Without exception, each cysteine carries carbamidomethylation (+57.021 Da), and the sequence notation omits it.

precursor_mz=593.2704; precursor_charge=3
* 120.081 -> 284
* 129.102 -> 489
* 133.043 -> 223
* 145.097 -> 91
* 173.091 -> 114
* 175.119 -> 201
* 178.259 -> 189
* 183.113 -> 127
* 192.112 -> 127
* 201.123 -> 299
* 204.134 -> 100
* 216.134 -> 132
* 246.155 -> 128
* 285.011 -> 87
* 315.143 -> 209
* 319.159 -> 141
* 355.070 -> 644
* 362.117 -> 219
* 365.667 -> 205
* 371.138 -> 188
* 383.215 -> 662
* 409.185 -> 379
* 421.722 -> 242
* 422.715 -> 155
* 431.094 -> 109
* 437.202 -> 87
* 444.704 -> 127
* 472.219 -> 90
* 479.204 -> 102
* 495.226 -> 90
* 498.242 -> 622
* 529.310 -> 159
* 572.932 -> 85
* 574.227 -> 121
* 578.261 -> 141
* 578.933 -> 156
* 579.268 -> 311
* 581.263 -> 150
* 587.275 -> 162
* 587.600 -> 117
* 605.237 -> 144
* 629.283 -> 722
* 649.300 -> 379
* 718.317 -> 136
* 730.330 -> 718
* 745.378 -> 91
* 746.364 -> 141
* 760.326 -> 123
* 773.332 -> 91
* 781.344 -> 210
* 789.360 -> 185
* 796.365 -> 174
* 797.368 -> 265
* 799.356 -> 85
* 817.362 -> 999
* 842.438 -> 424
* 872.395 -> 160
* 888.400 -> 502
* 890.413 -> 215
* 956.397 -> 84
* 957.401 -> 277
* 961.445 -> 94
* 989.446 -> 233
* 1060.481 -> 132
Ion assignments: nothing assigned
Candidate: no confident match
Observed mass: 1776.789 Da

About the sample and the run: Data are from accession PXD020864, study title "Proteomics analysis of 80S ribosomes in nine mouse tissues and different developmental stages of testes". Sample origin: Mus musculus. The study profiles the protein composition of 80S monosomes purified from nine adult mouse tissues to look for tissue-specific ribosome heterogeneity. It also profiles testes at 1, 2, 3 and 4 weeks after birth to follow ribosome composition during testis development. Sample details: material: brain; time: adult; extract: 80S ribosome (monosome) proteins. Enzyme: trypsin. Mass spectrometer Orbitrap Fusion Lumos, fragmentation HCD.